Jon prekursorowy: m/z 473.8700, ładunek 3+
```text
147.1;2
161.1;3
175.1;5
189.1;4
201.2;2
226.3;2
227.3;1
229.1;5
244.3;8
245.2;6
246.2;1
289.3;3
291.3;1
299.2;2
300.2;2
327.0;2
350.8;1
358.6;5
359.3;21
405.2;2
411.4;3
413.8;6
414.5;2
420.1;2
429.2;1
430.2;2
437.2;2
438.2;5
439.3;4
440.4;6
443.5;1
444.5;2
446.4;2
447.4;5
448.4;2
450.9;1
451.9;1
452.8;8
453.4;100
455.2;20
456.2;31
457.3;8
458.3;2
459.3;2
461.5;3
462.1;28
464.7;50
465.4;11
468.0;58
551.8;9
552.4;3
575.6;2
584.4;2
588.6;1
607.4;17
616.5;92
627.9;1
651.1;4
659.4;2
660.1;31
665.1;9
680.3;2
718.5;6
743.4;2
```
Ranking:
#1 TSEM(ox)EYDKESGK 99%
Modifications: oxidation on M4
Matched intensity: 35%
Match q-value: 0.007
Protein: Uncharacterized protein (SAMN02745229_04003, A0A1M6G0C2)
Protein positions: 389-400
Species: Butyrivibrio fibrisolvens
Assigned peaks:
a2: 161.1
b2: 189.1
y7++: 413.8
y4: 420.1
prec-H2O+++: 468.0
y9++: 551.8
y10-H2O++: 607.4
y10++: 616.5
y11++: 660.1

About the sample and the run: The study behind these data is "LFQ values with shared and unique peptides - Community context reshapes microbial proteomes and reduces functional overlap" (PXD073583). Experimental condition: medium: YCFA medium. Proteolysis: trypsin. The fragmentation method was CID. Low-resolution MS/MS; allow 0.5 m/z on fragment masses.